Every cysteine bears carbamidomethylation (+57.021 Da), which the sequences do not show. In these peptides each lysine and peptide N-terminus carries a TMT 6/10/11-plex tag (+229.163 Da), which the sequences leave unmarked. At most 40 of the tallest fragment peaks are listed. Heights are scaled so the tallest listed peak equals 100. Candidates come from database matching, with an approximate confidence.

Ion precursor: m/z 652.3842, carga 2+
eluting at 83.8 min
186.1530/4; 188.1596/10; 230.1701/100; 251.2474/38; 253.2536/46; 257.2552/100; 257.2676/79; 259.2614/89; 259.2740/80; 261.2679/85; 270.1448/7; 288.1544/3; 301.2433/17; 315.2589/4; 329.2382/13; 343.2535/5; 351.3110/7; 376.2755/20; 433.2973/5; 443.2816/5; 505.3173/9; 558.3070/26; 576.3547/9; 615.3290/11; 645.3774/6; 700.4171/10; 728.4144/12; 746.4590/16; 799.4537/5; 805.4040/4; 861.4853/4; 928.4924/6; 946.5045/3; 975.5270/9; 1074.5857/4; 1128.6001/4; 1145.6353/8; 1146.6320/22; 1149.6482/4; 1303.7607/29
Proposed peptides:
* VNDGLAEK	99%
Theoretical neutral mass: 1302.7549 Da
Explained intensity: 33%
Cleavages seen: 7 of 7
Source protein: CD109 antigen (MGAL_10B063223, A0A8B6BTN2)
Position in protein: 226-233
Precursor neutral mass: 1302.754 Da
Stretches of unproven order: none
Fragment ions: y1 +K (376.2755); y2 +E (505.3173); y3 +A (576.3547); y5 +GL (746.4590); y6 +D (861.4853); y7 +N (975.5270); b1 +V (329.2382); b2 +N (443.2816); b3 +D (558.3070); b4 +G (615.3290); b5 +L (728.4144); b6 +A (799.4537); b7 +E (928.4924); a1 (301.2433); a5 (700.4171); parent (1303.7607); intact tag (230.1701)

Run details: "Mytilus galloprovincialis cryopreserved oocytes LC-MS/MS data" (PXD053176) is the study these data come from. Source species: Mytilus galloprovincialis. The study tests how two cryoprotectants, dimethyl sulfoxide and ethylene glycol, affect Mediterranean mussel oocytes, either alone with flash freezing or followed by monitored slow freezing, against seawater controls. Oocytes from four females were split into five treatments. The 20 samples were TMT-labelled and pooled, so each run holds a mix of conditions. Experimental condition: material: oocytes; multiplexed conditions: seawater control, DMSO 1.5 M, ethylene glycol 1.5 M, each cryoprotectant with flash freezing or monitored slow freezing; fraction: 3. Proteolytic enzyme: trypsin. The mass spectrometer used for acquisition was LTQ Orbitrap Elite.